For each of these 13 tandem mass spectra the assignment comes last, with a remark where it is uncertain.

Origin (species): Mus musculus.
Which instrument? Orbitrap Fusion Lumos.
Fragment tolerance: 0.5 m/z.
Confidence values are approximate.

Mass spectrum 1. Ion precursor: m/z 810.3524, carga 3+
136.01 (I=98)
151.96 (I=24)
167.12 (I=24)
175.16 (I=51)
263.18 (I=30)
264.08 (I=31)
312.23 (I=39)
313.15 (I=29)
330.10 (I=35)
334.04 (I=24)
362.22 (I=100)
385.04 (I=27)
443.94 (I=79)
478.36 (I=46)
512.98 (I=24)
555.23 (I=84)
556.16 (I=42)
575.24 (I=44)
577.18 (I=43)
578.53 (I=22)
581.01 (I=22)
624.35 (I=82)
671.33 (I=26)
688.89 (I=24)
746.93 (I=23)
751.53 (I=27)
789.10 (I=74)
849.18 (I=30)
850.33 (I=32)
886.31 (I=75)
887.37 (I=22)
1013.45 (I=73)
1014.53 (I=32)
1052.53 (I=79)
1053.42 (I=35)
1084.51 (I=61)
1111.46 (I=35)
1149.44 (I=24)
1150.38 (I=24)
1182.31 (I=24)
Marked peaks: 136.01: b2²⁺, 175.16: y1, 478.36: y9-H3PO4²⁺, 555.23: b5-H3PO4, 577.18: y5, 624.35: y11²⁺, 688.89: b12²⁺, 789.10: y7, 849.18: b7, 886.31: y8, 887.37: y8 M+1, 1013.45: b9-H3PO4, 1014.53: b9-H3PO4 M+1, 1084.51: b10-H3PO4, 1111.46: b9, 1149.44: y11-H3PO4, 1150.38: y10, 1182.31: b10
Possible peptides:
  RLSES[Phospho]PVFDAPPS[Phospho]PPDSLSDR	85%
  RLS[Phospho]ESPVFDAPPS[Phospho]PPDSLSDR	10%
PTMs: phosphorylation on S5 and phosphorylation on S13 | Protein: mRNA decay activator protein ZFP36L2 (Zfp36l2, P23949)

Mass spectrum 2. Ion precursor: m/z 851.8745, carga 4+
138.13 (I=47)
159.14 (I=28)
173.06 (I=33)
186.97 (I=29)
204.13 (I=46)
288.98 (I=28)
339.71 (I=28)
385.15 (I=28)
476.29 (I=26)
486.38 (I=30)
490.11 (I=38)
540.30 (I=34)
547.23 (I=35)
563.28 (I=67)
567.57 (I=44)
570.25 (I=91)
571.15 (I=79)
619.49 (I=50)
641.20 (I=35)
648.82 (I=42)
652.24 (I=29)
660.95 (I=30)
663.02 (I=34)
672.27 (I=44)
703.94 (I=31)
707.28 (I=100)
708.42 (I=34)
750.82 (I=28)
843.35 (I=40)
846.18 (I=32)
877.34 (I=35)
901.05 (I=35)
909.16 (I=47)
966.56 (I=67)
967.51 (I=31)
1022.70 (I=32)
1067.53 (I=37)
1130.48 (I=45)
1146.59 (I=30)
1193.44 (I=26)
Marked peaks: none
Possible peptides: unknown

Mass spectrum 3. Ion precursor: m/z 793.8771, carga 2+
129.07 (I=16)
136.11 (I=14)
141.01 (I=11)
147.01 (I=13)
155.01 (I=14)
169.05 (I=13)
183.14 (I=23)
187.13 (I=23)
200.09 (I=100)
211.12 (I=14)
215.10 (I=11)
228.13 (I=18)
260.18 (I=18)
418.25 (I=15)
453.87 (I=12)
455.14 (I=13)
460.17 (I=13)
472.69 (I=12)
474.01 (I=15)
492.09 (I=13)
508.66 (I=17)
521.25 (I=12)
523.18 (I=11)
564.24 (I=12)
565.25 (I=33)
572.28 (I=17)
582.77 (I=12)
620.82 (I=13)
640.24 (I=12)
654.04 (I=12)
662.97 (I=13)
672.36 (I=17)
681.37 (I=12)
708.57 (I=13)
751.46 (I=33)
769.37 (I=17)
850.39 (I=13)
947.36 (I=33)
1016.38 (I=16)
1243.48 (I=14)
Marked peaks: 129.07: y1-H2O, 147.01: y1, 200.09: a2, 211.12: b2-NH3, 228.13: b2, 260.18: y2, 418.25: y4, 455.14: b5-H2O, 565.25: y5, 640.24: b6, 751.46: y7, 850.39: y8, 947.36: y9, 1016.38: y10-H3PO4
Possible peptides:
  NITGSS[Phospho]PVADFSAIK	65%
  NITGS[Phospho]SPVADFSAIK	20%
  NIT[Phospho]GSSPVADFSAIK	10%
Protein: Epidermal growth factor receptor substrate 15 (Eps15, P42567)

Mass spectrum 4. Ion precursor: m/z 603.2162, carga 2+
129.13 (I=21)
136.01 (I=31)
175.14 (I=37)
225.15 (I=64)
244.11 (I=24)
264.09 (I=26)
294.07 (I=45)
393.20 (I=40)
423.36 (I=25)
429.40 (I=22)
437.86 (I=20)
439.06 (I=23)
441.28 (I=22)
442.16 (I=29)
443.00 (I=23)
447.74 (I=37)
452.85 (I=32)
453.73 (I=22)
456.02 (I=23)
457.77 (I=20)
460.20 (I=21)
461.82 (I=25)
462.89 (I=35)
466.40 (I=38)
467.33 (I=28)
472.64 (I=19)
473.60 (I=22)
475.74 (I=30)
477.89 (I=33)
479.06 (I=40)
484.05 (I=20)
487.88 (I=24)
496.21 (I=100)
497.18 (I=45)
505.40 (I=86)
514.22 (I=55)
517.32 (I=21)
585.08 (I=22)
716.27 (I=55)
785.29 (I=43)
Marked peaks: 175.14: y1, 225.15: b2, 294.07: b3-H3PO4, 442.16: y7-H3PO4²⁺, 447.74: b7²⁺, 496.21: y4, 497.18: y4 M+1, 716.27: y6-H3PO4
Possible peptides:
  SHS[Phospho]HT[Phospho]PSHR	80%
  S[Phospho]HSHT[Phospho]PSHR	15%
Protein: Serine/arginine repetitive matrix protein 2 (Srrm2, Q8BTI8)

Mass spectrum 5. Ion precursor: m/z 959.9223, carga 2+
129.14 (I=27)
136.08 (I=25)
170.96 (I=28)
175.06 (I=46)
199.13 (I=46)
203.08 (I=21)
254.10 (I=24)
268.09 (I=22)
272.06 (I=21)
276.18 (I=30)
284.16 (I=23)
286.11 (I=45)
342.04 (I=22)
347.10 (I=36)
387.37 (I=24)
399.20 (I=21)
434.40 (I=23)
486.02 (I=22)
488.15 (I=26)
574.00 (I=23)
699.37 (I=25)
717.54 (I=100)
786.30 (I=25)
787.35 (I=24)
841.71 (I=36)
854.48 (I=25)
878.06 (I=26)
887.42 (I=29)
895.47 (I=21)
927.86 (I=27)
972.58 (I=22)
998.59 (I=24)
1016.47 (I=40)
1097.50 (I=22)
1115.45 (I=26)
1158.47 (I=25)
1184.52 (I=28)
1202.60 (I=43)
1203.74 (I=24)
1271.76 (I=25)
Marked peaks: 175.06: y1 or a2, 203.08: b2, 272.06: b3-H2O, 276.18: y2, 347.10: y3, 488.15: b5-H2O, 699.37: y7-H3PO4, 786.30: y8-H3PO4, 887.42: y9-H3PO4, 1016.47: y10-H3PO4, 1097.50: y10-NH3, 1115.45: y11-H3PO4, 1202.60: y12-H3PO4, 1203.74: y12-H3PO4 M+1
Possible peptides:
  SDSDTLSVETSPS[Phospho]SVATR	45%
  SDSDTLSVETS[Phospho]PSSVATR	40%
  SDSDTLSVETSPSS[Phospho]VATR	15%
Protein: DNA (cytosine-5)-methyltransferase 1 (Dnmt1, P13864)

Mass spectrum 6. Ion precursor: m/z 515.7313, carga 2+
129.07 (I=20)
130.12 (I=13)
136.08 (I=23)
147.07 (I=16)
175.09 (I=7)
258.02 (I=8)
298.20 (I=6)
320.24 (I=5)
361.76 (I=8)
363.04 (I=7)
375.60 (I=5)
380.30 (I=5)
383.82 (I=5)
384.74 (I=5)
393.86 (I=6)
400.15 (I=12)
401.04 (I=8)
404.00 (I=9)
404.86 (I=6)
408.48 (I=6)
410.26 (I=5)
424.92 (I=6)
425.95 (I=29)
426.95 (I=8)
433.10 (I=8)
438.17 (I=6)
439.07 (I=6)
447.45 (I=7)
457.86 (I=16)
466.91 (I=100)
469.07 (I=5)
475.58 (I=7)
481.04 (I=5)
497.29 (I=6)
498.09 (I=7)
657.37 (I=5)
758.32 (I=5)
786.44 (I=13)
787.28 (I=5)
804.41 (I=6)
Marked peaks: 129.07: a1 or y1-H2O, 147.07: y1, 258.02: y2-H2O, 363.04: y3, 393.86: b7-H3PO4²⁺, 400.15: b3, 466.91: p-H3PO4²⁺, 469.07: b4-H3PO4, 657.37: b6-H3PO4, 786.44: b7-H3PO4, 787.28: b7-H3PO4 M+1
Possible peptides:
  RKDS[Phospho]TSEK	60%
  RKDST[Phospho]SEK	30%
  RKDSTS[Phospho]EK	5%
Protein: Syntaxin-18 (Stx18, Q8VDS8)

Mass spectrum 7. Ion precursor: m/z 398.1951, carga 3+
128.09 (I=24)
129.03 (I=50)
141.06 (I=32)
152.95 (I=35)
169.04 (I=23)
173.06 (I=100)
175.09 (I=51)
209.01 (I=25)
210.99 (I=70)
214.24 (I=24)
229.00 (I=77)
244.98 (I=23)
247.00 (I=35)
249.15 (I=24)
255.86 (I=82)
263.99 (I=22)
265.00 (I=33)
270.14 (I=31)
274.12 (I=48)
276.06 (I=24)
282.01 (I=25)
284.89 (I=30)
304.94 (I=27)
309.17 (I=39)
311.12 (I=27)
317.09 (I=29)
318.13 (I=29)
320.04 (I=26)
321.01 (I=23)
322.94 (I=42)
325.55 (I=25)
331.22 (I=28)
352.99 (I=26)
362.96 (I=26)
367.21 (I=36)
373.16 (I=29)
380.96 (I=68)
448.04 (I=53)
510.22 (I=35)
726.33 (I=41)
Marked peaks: 173.06: a2, 175.09: y1, 274.12: y2, 276.06: y7³⁺, 311.12: y5-H2O²⁺, 320.04: y5²⁺, 373.16: y3, 510.22: y4, 726.33: y6
Possible peptides:
  SIS[Phospho]VSEHVVR	65%
  S[Phospho]ISVSEHVVR	30%
Protein: Tuberin (Tsc2, Q61037)

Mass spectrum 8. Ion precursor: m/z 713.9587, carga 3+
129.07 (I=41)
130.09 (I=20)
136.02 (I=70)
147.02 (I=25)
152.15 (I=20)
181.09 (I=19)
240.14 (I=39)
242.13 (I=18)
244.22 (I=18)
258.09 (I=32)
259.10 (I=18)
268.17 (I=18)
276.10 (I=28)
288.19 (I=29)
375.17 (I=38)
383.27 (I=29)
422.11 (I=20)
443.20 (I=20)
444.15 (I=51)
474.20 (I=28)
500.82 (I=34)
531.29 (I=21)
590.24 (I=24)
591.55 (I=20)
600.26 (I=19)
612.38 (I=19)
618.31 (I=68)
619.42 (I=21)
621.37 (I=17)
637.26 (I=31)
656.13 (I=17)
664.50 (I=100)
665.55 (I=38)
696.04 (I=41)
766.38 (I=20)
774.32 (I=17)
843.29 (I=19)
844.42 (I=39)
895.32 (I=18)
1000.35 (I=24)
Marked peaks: 129.07: a1 or y1-H2O, 136.02: imm Y, 147.02: y1, 240.14: b2-H2O, 258.09: b2, 276.10: y2, 375.17: y3, 444.15: b4, 474.20: y4, 531.29: b5, 590.24: a6, 600.26: b6-H2O, 618.31: b6, 619.42: b6 M+1, 637.26: y5, 766.38: y6, 774.32: b8-H3PO4, 895.32: y7
Possible peptides:
  RTADSSS[Phospho]SEDEEEYVVEK	45%
  RTADSSSS[Phospho]EDEEEYVVEK	40%
  RTADSS[Phospho]SSEDEEEYVVEK	10%
Protein: Chromobox protein homolog 5 (Cbx5, Q61686)

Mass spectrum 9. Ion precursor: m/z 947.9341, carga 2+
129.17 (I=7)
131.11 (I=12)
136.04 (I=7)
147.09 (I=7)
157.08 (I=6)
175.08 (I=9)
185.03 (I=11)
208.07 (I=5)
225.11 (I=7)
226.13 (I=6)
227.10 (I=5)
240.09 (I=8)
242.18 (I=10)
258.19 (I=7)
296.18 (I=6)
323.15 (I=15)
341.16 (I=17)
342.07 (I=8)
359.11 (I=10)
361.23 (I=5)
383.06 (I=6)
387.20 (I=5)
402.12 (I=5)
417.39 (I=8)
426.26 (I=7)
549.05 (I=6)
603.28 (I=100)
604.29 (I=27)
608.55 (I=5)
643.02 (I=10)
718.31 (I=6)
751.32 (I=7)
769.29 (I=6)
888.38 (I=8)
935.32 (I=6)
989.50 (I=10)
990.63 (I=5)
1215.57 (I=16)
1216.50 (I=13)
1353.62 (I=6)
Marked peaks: 157.08: y1-H2O, 175.08: y1, 225.11: b2-NH3, 242.18: b2, 341.16: y3-H2O, 359.11: y3, 426.26: b4, 603.28: y5, 604.29: y5 M+1, 608.55: y11²⁺, 643.02: y12-H3PO4²⁺, 718.31: y6, 989.50: y9, 990.63: y9 M+1, 1215.57: y11, 1216.50: y11 M+1
Possible peptides:
  LQPSSS[Phospho]PETGLDPFPSR	85%
  LQPSS[Phospho]SPETGLDPFPSR	10%
PTMs: phosphorylation on S6 | Protein: Ataxin-2-like protein (Atxn2l, Q7TQH0)

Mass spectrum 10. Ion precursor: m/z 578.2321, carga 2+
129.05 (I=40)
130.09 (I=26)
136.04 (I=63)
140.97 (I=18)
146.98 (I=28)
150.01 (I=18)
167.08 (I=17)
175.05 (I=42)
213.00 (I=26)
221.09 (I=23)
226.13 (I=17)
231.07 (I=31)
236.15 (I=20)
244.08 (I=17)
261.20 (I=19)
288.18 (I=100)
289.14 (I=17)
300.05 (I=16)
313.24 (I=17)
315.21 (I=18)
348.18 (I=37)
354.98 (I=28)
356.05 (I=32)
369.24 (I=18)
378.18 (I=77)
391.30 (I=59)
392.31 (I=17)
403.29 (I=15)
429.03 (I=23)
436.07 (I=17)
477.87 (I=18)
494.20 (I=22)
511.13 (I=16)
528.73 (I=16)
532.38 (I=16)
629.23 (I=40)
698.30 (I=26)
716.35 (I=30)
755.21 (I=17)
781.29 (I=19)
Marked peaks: 175.05: y1, 231.07: a2, 288.18: y2, 315.21: y5²⁺, 403.29: y3, 429.03: b4-H3PO4, 532.38: y4, 629.23: y5, 698.30: y6-H2O, 716.35: y6
Possible peptides:
  EET[Phospho]SPEDLR	70%
  EETS[Phospho]PEDLR	30%
Protein: M-phase phosphoprotein 8 (Mphosph8, Q3TYA6)

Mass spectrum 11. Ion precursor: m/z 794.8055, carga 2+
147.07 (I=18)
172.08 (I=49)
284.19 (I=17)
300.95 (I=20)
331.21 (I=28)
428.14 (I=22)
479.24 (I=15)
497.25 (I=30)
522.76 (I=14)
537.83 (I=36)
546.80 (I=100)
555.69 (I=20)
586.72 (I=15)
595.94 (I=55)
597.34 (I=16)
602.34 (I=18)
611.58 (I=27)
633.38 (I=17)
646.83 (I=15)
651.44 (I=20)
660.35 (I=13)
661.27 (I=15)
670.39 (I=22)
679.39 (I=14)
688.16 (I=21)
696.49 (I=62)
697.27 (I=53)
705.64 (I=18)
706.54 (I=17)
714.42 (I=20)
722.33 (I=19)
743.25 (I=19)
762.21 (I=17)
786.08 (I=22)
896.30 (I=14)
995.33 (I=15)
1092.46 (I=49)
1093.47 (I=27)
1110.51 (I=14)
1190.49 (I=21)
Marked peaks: none
Possible peptides: unassigned

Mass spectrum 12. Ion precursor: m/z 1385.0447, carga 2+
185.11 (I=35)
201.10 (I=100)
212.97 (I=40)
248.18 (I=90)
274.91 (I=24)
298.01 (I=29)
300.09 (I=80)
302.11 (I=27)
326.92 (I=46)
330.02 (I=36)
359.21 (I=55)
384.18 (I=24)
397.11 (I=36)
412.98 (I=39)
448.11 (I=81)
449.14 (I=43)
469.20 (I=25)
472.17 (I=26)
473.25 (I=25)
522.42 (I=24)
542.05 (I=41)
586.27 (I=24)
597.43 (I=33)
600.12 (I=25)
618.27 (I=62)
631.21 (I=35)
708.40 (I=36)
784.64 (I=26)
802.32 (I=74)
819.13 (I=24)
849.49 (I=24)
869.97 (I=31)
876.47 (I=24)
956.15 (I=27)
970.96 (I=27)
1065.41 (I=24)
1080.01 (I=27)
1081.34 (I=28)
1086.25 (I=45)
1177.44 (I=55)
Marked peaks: none
Possible peptides: unidentified

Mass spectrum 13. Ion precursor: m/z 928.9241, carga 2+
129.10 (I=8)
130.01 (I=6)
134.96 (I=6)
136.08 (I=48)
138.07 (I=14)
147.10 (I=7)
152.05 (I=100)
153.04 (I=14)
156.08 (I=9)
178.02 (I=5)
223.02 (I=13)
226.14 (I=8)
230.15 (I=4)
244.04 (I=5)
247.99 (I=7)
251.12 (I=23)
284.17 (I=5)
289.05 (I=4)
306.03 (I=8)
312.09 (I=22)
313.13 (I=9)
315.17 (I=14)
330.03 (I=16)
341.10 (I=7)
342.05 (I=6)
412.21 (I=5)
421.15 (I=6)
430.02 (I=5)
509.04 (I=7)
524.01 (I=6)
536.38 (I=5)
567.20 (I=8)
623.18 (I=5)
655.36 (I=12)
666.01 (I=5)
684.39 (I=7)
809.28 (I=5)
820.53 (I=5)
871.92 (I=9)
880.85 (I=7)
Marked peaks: none
Possible peptides: none found